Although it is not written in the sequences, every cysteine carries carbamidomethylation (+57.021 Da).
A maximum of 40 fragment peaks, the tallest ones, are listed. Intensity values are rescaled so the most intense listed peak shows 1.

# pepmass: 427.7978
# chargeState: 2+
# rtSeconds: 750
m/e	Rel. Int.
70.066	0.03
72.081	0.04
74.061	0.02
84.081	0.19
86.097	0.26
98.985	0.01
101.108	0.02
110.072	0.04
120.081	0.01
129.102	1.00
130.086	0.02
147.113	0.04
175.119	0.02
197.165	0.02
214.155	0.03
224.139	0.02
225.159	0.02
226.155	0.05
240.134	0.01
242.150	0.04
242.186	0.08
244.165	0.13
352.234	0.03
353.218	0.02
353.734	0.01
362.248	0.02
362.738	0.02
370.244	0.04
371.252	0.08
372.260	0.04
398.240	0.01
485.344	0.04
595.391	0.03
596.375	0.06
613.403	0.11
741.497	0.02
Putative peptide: LKQLKPK (99%)
Monoisotopic mass: 853.5749 Da; Precursor mass error: +7.2 ppm; Share of listed intensity explained: 90%; Cleavages seen: 6 of 6; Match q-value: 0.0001; Protein: Coenzyme F420 hydrogenase subunit alpha (frhA, P19496); Location: 175-181; Species: Methanothermobacter thermautotrophicus; Observed mass: 853.581 Da; Residues the ladder does not order: none
Matched peaks: immonium P = 70.066, immonium K-NH3 = 84.081, immonium L/I = 86.097, immonium K = 101.108, y(1)-H2O = 129.102, y(1)-NH3 = 130.086, y(1) = 147.113, QL-CO internal = 214.155, b(2)-NH3 = 225.159, y(2)-H2O = 226.155, QL internal = 242.150, b(2) = 242.186, y(2) = 244.165, b(3)-H2O = 352.234, b(3)-NH3 = 353.218, y(6)-NH3 2+ = 362.738, b(3) = 370.244, y(6) 2+ = 371.252, y(3) = 372.260, y(4) = 485.344, y(5)-NH3 = 596.375, y(5) = 613.403, y(6) = 741.497

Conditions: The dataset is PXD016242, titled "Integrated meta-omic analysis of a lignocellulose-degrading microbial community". Sample conditions: organism: SEM1b microbial consortium (Ruminiclostridium thermocellum, Coprothermobacter proteolyticus, Methanothermobacter thermautotrophicus and others); material: cells from culture; medium: spruce cellulose medium; time: 23 h. The peptides come from proteins digested with trypsin. Fragmentation by HCD; spectra measured on Q Exactive.